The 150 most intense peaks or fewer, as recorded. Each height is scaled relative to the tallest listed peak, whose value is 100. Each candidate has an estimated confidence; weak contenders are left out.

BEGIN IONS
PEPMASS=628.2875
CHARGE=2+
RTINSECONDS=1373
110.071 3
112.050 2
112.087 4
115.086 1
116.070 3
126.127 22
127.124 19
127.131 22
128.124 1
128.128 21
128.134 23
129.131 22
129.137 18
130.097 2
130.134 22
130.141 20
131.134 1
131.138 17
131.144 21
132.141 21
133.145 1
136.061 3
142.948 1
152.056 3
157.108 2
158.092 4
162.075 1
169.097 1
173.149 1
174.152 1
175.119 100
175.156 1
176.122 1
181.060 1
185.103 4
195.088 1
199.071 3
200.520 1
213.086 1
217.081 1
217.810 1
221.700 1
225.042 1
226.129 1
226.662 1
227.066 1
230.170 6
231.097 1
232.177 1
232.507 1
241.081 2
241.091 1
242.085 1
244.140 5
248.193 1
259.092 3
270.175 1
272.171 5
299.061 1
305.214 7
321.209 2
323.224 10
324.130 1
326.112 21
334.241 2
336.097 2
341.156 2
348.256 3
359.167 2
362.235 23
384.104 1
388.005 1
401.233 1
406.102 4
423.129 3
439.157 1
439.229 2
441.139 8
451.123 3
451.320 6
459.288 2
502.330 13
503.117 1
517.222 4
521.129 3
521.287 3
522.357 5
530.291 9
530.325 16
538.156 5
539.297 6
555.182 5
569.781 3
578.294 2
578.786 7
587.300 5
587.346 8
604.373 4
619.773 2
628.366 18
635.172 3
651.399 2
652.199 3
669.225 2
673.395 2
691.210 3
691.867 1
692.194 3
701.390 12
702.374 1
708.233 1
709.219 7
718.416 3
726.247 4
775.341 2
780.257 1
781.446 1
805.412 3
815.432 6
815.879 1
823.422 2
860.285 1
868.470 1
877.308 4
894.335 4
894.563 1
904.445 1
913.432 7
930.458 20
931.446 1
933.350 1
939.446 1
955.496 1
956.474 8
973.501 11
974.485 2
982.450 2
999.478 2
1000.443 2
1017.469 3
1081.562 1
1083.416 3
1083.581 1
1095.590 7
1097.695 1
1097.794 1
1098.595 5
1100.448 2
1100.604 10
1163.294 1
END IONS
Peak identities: y1 175.12, y2 326.11, y3 441.14, y4 555.18, y5 669.23, y6 726.25, y8 894.34, b1 362.24, b2 459.29, b3 530.33, b4 587.35, b5 701.39, b6 815.43, b7 930.46, y1-H2O 157.11, y1-NH3 158.09, y3-H2O 423.13, y4-NH3 538.16, y5-NH3 652.20, y6-H2O 708.23, y6-NH3 709.22, y7-NH3 780.26, y8-NH3 877.31, y8-NH3^2 439.16, b7-NH3 913.43, a1 334.24, a3 502.33, a5 673.40, precursor-NH3^2 619.77, internal PA 169.10, imm. R-NH3 112.09, intact tag 305.21, tag reporter 126.13, tag reporter 127.12, tag reporter 127.13, tag reporter 128.12, tag reporter 128.13, tag reporter 128.13, tag reporter 129.13, tag reporter 129.14, tag reporter 130.13, tag reporter 130.14, tag reporter 131.13, tag reporter 131.14, tag reporter 131.14, tag reporter 132.14, tag reporter 133.15, y1 M+1 176.12
Matches:
  (tmtpro)-GPAGNNDC(triox)R (prob. 0.90)
PTMs: a TMTpro tag on the N-terminus and trioxidation on C8 | Elemental formula: C41[13C]7H79N15[15N]2O20S | Calculated mass: 1254.5584 Da | Cleavages seen: 8 of 8 | Protein match: Serine/arginine-rich splicing factor 1 (Srsf1, Q6PDM2) | Protein's organism: Mus musculus | Order not shown by the fragments: none

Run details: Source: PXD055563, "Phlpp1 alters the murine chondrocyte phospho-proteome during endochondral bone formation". The sample under study is from Mus musculus. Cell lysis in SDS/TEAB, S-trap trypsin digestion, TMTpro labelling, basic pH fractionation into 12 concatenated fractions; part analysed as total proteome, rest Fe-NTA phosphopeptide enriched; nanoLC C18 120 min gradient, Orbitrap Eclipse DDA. The sample: material: chondrocytes; extract: phosphopeptide enriched (Fe-NTA); fraction: 11. Enzymatic digestion was performed using trypsin.